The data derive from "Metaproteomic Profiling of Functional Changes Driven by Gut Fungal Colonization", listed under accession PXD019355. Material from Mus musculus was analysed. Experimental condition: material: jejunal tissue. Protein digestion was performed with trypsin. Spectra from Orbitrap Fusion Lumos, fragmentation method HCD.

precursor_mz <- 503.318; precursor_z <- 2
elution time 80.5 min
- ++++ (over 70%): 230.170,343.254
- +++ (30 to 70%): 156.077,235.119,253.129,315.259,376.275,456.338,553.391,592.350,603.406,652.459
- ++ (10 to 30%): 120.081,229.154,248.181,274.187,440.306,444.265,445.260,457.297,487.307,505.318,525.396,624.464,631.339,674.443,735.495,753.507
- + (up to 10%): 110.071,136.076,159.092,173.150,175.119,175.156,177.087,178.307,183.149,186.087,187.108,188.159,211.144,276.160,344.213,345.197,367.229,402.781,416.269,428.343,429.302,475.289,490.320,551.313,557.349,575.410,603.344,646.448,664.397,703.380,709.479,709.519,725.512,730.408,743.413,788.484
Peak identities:
m/z 156.077: y1 +H
m/z 253.129: y2 +P
m/z 343.254: b1 +(tmt)-L
m/z 440.306: b2 +P
m/z 553.391: b3 +L
m/z 652.459: b4 +V
m/z 753.507: b5 +T
m/z 235.119: y2-H2O
m/z 735.495: b5-H2O
m/z 315.259: a1
m/z 525.396: a3
m/z 624.464: a4
m/z 725.512: a5
m/z 110.071: imm(H)
m/z 230.170: whole tag
Peptide call: (tmt)-LPLVTPH (confidence 98%)
PTMs: a TMT 6/10/11-plex tag on the N-terminus; Chemical formula: C45[13C]4H81N10[15N]O11; Theoretical neutral mass: 1004.6222 Da; Source protein: 26S proteasome regulatory subunit 4 (Psmc1, P62192); Neutral mass: 1004.621 Da; Specificity: one end was not made by the enzyme